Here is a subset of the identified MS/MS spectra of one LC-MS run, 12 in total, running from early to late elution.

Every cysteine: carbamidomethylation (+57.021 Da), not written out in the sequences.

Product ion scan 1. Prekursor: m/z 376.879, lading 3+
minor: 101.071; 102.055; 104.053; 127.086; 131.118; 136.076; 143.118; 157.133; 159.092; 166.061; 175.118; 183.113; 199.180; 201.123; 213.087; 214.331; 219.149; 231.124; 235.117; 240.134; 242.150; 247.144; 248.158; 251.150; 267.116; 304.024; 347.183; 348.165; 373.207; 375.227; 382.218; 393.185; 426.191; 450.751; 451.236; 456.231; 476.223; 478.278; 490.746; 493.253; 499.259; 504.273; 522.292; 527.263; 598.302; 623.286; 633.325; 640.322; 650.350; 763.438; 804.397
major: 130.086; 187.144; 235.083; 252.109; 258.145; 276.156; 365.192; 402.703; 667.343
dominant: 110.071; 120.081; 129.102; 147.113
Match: LNHLQFVEK selected as M+1
Confidence in the match: confident, 99%
Fragment assignments: 101.07 -> Imm-Q | 102.06 -> Imm-E | 110.07 -> Imm-H | 120.08 -> Imm-F | 129.10 -> y1-H2O | 130.09 -> y1-NH3 | 147.11 -> y1 | 219.15 -> int(FV-CO) | 242.15 -> int(LQ) | 247.14 -> int(FV) | 251.15 -> int(HL) | 252.11 -> int(NH) | 258.15 -> y2-H2O | 276.16 -> y2 | 347.18 -> b3-H2O | 348.17 -> b3-NH3 | 365.19 -> b3 | 375.23 -> y3 | 382.22 -> y6 2+ | 450.75 -> y7 2+ | 478.28 -> b4 | 493.25 -> int(NHLQ) | 499.26 -> y8-NH3 2+ | 504.27 -> y4-H2O | 522.29 -> y4 | 633.33 -> y5-NH3 | 650.35 -> y5 | 763.44 -> y6

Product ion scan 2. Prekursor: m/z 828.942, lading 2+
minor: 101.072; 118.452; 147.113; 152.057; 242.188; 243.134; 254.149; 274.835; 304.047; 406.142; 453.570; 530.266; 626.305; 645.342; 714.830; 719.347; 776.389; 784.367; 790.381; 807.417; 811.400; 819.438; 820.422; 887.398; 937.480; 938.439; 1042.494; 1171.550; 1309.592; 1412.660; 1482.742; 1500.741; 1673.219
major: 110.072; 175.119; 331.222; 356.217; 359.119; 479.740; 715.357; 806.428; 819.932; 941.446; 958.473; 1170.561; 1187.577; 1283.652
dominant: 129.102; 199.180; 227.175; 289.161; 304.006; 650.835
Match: LIELGATPSEANERR selected as M+1
Confidence in the match: confident, 99%
Fragment assignments: 175.12 -> y1 | 199.18 -> a2 | 227.18 -> b2 | 243.13 -> int(IE) | 331.22 -> y2 | 356.22 -> b3 | 479.74 -> y8 2+ | 530.27 -> y9 2+ | 645.34 -> y5 | 650.84 -> y12 2+ | 715.36 -> y13 2+ | 819.44 -> precursor-H2O 2+ | 819.93 -> precursor-NH3 2+ | 941.45 -> y8-NH3 | 958.47 -> y8 | 1042.49 -> y9-NH3 | 1170.56 -> y11-NH3 | 1187.58 -> y11

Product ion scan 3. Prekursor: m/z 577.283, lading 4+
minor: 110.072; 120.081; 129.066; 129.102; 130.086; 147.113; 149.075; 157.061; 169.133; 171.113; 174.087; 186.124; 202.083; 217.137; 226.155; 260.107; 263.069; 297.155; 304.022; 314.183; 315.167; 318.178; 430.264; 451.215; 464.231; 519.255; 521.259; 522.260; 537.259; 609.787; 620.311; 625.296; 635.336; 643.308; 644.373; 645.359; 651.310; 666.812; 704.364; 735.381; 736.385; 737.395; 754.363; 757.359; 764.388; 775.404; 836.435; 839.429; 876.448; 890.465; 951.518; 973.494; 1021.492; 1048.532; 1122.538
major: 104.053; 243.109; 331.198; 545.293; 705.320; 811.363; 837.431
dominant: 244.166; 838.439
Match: MQLTHLNEHNNPTMVDVSPK selected as M+1
Confidence in the match: confident, 99%
Fragment assignments: 104.05 -> Imm-M | 110.07 -> Imm-H | 129.10 -> y1-H2O | 130.09 -> y1-NH3 | 147.11 -> y1 | 226.16 -> y2-H2O | 244.17 -> y2 | 260.11 -> b2 | 331.20 -> y3 | 430.26 -> y4 | 545.29 -> y5 | 609.79 -> b10 2+ | 643.31 -> int(PTMVDV) | 666.81 -> b11 2+ | 775.40 -> y7 | 876.45 -> y8 | 973.49 -> y9

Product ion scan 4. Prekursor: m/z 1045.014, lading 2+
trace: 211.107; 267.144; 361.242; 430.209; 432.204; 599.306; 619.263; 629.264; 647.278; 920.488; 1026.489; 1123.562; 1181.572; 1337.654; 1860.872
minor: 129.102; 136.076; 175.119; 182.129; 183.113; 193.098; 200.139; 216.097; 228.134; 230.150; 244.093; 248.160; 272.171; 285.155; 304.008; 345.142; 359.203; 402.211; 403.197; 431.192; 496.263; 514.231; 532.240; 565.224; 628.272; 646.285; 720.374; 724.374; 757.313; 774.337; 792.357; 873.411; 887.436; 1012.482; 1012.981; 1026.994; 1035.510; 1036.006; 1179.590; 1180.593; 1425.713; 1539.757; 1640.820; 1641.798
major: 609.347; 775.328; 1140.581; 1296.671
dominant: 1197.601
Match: QVGYTNEVGPGVYDIHSPR selected as M+1
Confidence in the match: confident, 99%
Fragment assignments: 136.08 -> Imm-Y | 175.12 -> y1 | 200.14 -> a2 | 211.11 -> b2-NH3 | 216.10 -> int(TN) | 228.13 -> b2 | 244.09 -> int(NE) | 267.14 -> b3-H2O | 272.17 -> y2 | 285.16 -> b3 | 345.14 -> int(TNE) | 359.20 -> y3 | 430.21 -> b4-H2O | 431.19 -> b4-NH3 | 496.26 -> y4 | 532.24 -> b5-NH3 | 599.31 -> y11 2+ | 609.35 -> y5 | 646.29 -> b6-NH3 | 724.37 -> y6 | 774.34 -> b7-H2O | 775.33 -> b7-NH3 | 792.36 -> b7 | 873.41 -> b8-H2O | 887.44 -> y7 | 1035.51 -> precursor-H2O 2+ | 1036.01 -> precursor-NH3 2+ | 1123.56 -> y10-NH3 | 1140.58 -> y10 | 1179.59 -> y11-H2O | 1180.59 -> y11-H2O M+1 | 1197.60 -> y11 | 1296.67 -> y12 | 1425.71 -> y13 | 1539.76 -> y14 | 1860.87 -> y17

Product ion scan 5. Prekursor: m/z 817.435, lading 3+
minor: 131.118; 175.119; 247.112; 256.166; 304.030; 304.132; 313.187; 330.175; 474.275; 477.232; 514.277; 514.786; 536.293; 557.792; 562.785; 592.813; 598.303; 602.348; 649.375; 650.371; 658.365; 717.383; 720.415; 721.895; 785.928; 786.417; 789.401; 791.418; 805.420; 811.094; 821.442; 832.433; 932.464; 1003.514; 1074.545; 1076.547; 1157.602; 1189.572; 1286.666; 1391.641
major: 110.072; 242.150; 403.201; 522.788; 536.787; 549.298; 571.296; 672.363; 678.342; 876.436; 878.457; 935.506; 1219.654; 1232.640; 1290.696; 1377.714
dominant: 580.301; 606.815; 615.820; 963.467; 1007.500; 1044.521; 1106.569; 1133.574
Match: LREHIATNHSAIVESLESSLSR selected as M+1
Confidence in the match: confident, 99%
Fragment assignments: 110.07 -> Imm-H | 175.12 -> y1 | 536.29 -> b4 | 536.79 -> b9 2+ | 549.30 -> y5 | 571.30 -> b10-H2O 2+ | 580.30 -> b10 2+ | 606.82 -> b11-H2O 2+ | 615.82 -> b11 2+ | 649.38 -> b5 | 672.36 -> b12 2+ | 678.34 -> y6 | 720.42 -> b6 | 721.90 -> b13 2+ | 786.42 -> b14 2+ | 791.42 -> y7 | 811.09 -> precursor-H2O 3+ | 878.46 -> y8 | 935.51 -> b8 | 1007.50 -> y9 | 1106.57 -> y10 | 1219.65 -> y11 | 1290.70 -> y12 | 1377.71 -> y13

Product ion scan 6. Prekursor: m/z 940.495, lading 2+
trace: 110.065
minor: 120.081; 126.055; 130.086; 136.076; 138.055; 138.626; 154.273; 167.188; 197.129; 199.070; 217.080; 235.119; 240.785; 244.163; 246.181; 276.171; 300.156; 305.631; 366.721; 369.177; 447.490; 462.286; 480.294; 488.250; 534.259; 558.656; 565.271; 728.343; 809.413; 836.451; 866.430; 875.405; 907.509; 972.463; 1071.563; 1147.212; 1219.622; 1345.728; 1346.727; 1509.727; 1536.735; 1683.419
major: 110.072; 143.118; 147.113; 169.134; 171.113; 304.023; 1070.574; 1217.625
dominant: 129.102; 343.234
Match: GIESFKFYANELHPVK selected as M+1
Confidence in the match: confident, 99%
Fragment assignments: 110.07 -> Imm-H | 120.08 -> Imm-F | 129.10 -> y1-H2O | 130.09 -> y1-NH3 | 136.08 -> Imm-Y | 143.12 -> a2 | 147.11 -> y1 | 169.13 -> int(PV-CO) | 171.11 -> b2 | 197.13 -> int(PV) | 235.12 -> int(HP) | 246.18 -> y2 | 276.17 -> int(FK) | 300.16 -> b3 | 343.23 -> y3 | 369.18 -> b4-H2O | 462.29 -> y4-H2O | 480.29 -> y4 | 534.26 -> b5 | 809.41 -> b7 | 836.45 -> y7 | 907.51 -> y8 | 1070.57 -> y9 | 1217.63 -> y10 | 1345.73 -> y11 | 1346.73 -> y11 M+1 | 1536.74 -> b13

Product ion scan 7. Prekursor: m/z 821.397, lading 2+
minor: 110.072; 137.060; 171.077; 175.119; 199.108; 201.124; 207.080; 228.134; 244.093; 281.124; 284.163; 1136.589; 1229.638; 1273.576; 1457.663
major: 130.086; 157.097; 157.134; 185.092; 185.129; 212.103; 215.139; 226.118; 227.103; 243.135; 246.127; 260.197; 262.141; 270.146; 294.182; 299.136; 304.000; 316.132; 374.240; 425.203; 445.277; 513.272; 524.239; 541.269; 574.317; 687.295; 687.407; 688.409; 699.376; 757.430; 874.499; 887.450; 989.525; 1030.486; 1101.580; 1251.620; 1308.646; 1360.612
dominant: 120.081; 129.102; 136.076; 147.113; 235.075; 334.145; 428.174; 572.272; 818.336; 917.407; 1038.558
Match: ALPSNEIVMDFYDK
Confidence in the match: confident, 99%
Fragment assignments: 120.08 -> Imm-F | 129.10 -> y1-H2O | 130.09 -> y1-NH3 | 136.08 -> Imm-Y | 147.11 -> y1 | 157.13 -> a2 | 185.13 -> b2 | 262.14 -> y2 | 281.12 -> int(PSN-H2O) | 299.14 -> int(PSN) | 425.20 -> y3 | 572.27 -> y4 | 687.30 -> y5 | 818.34 -> y6 | 917.41 -> y7 | 1030.49 -> y8 | 1273.58 -> y10 | 1360.61 -> y11 | 1457.66 -> y12

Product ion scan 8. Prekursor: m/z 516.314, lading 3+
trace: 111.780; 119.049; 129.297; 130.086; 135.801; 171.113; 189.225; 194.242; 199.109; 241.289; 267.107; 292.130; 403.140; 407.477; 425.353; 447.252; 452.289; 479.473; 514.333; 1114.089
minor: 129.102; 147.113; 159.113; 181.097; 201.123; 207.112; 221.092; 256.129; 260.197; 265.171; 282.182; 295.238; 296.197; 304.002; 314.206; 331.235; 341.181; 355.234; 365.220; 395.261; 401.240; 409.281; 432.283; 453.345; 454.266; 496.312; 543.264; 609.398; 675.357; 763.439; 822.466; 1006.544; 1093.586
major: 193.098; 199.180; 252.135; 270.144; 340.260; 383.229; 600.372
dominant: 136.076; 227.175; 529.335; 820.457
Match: LLLLSSVGYAPTALK selected as M+1
Confidence in the match: confident, 99%
Fragment assignments: 129.10 -> y1-H2O | 130.09 -> y1-NH3 | 136.08 -> Imm-Y | 147.11 -> y1 | 171.11 -> int(PT-CO) | 181.10 -> int(PT-H2O) | 193.10 -> int(GY-CO) | 199.11 -> int(PT) | 199.18 -> a2 | 201.12 -> int(LS) | 221.09 -> int(GY) | 227.18 -> b2 | 252.14 -> int(APT-H2O) | 260.20 -> y2 | 265.17 -> y5 2+ | 270.14 -> int(APT) | 292.13 -> int(GYA) | 314.21 -> y3-NH3 | 331.24 -> y3 | 340.26 -> b3 | 341.18 -> int(APTA) | 383.23 -> int(PTAL) | 401.24 -> int(LLSS) | 432.28 -> y4 | 453.35 -> b4 | 529.34 -> y5 | 600.37 -> y6 | 609.40 -> b6-H2O | 763.44 -> y7 | 820.46 -> y8 | 1093.59 -> y11

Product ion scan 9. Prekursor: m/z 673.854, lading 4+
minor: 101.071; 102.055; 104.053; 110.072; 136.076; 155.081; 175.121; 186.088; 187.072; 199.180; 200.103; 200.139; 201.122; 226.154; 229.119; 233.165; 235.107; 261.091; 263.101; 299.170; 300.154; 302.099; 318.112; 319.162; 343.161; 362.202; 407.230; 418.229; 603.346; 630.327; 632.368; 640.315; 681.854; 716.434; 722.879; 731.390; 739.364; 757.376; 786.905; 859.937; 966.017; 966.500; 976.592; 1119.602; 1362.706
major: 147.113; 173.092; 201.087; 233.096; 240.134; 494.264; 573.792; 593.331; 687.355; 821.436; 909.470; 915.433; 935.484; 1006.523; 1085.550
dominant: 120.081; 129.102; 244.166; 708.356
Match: EKGEEALKNFLNAQLANIDVSYPK selected as M+1
Confidence in the match: confident, 99%
Fragment assignments: 101.07 -> Imm-Q | 102.06 -> a1 | 120.08 -> Imm-F | 129.10 -> y1-H2O | 136.08 -> Imm-Y | 147.11 -> y1 | 173.09 -> int(EA-CO) | 186.09 -> int(NA) | 187.07 -> int(GE) | 200.10 -> int(AQ) | 201.09 -> int(EA) | 201.12 -> int(ID-CO) | 226.15 -> y2-H2O | 229.12 -> int(ID) | 240.13 -> b2-H2O | 244.17 -> y2 | 299.17 -> int(LNA) | 343.16 -> int(NID) | 407.23 -> y3 | 494.26 -> y4 | 573.79 -> b10 2+ | 593.33 -> y5 | 630.33 -> b11 2+ | 687.36 -> b12 2+ | 708.36 -> y6 | 722.88 -> b13 2+ | 739.36 -> b7-H2O | 757.38 -> b7 | 786.91 -> b14 2+ | 821.44 -> y7 | 935.48 -> y8 | 1006.52 -> y9 | 1119.60 -> y10

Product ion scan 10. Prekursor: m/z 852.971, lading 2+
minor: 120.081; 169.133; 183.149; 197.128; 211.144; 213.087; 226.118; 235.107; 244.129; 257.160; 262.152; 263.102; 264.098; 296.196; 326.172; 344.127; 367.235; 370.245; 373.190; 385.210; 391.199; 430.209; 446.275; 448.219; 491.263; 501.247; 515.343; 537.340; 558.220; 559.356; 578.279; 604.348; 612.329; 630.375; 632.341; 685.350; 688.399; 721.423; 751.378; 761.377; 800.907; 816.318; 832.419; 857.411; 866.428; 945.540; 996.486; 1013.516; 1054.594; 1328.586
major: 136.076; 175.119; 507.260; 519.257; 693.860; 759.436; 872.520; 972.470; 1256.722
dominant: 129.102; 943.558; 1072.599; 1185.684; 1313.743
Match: FDKGAIEAIAELAISR selected as M+1
Confidence in the match: confident, 99%
Fragment assignments: 120.08 -> Imm-F | 175.12 -> y1 | 235.11 -> a2 | 244.13 -> int(DK) | 257.16 -> int(KGA) | 262.15 -> y2 | 263.10 -> b2 | 370.25 -> int(KGAI) | 373.19 -> b3-H2O | 385.21 -> int(AIEA) | 391.20 -> b3 | 430.21 -> b4-H2O | 446.28 -> y4 | 448.22 -> b4 | 491.26 -> a5 | 501.25 -> b5-H2O | 519.26 -> b5 | 559.36 -> y5 | 604.35 -> a6 | 632.34 -> b6 | 688.40 -> y6 | 721.42 -> y14 2+ | 759.44 -> y7 | 761.38 -> b7 | 832.42 -> b8 | 872.52 -> y8 | 943.56 -> y9 | 1054.59 -> y10-H2O | 1072.60 -> y10 | 1185.68 -> y11 | 1256.72 -> y12 | 1313.74 -> y13

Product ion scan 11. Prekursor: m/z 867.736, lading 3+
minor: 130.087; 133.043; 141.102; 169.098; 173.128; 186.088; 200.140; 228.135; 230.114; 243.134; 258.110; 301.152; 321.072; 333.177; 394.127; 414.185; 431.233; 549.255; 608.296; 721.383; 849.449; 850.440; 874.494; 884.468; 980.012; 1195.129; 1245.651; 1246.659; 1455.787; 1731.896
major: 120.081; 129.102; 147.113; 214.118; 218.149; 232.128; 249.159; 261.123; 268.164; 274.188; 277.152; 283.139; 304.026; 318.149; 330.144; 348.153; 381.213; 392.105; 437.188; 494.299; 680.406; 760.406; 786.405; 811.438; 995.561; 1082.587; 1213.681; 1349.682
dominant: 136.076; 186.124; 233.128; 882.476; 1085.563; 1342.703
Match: IYCCASSTGQEPYSIAMSVLYAK selected as M+2
Confidence in the match: confident, 99%
Fragment assignments: 129.10 -> y1-H2O | 130.09 -> y1-NH3 | 133.04 -> Imm-C(cam) | 136.08 -> Imm-Y | 147.11 -> y1 | 200.14 -> y2-H2O | 218.15 -> y2 | 249.16 -> a2 | 277.15 -> b2 | 318.15 -> int(MSV) | 330.14 -> int(PYS-H2O) | 348.15 -> int(PYS) | 381.21 -> y3 | 392.11 -> int(CCA) | 431.23 -> int(MSVL) | 437.19 -> b3 | 494.30 -> y4 | 680.41 -> y6 | 811.44 -> y7 | 882.48 -> y8 | 995.56 -> y9 | 1082.59 -> y10 | 1245.65 -> y11 | 1246.66 -> y11 M+1 | 1342.70 -> y12

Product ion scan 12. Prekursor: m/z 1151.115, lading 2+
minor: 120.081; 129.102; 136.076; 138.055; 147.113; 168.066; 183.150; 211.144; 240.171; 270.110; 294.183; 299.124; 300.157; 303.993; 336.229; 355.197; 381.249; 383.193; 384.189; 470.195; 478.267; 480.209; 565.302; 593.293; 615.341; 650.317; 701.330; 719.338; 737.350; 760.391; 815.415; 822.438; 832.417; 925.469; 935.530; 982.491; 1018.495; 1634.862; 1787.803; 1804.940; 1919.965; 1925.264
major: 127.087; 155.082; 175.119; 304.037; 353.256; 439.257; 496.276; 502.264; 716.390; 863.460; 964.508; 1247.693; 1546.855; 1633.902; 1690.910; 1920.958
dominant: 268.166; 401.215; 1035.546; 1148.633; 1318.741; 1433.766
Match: GPLLDNGSIDAVIATFTITPER selected as M+1
Confidence in the match: confident, 99%
Fragment assignments: 120.08 -> Imm-F | 127.09 -> a2 | 155.08 -> b2 | 175.12 -> y1 | 183.15 -> int(PL-CO) | 211.14 -> int(PL) | 240.17 -> a3 | 268.17 -> b3 | 300.16 -> int(IDA) | 353.26 -> a4 | 381.25 -> b4 | 384.19 -> y3-NH3 | 401.22 -> y3 | 439.26 -> int(PLLD) | 478.27 -> b5-H2O | 496.28 -> b5 | 502.26 -> y4 | 593.29 -> b6-NH3 | 615.34 -> y5 | 650.32 -> b7-NH3 | 716.39 -> y6 | 737.35 -> b8-NH3 | 863.46 -> y7 | 964.51 -> y8 | 982.49 -> b10 | 1035.55 -> y9 | 1148.63 -> y10 | 1247.69 -> y11 | 1318.74 -> y12 | 1433.77 -> y13 | 1546.86 -> y14 | 1633.90 -> y15 | 1690.91 -> y16 | 1804.94 -> y17 | 1919.97 -> y18 | 1920.96 -> y18 M+1

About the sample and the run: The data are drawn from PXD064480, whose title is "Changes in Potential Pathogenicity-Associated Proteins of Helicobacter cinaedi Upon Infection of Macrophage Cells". The specimen is from Helicobacter cinaedi CCUG 18818 = ATCC BAA-847. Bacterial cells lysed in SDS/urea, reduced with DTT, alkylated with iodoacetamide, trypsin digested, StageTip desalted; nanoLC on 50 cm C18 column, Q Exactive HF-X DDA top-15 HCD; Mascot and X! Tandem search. Sample conditions: strain: ATCC BAA-847. Digestion enzyme: trypsin.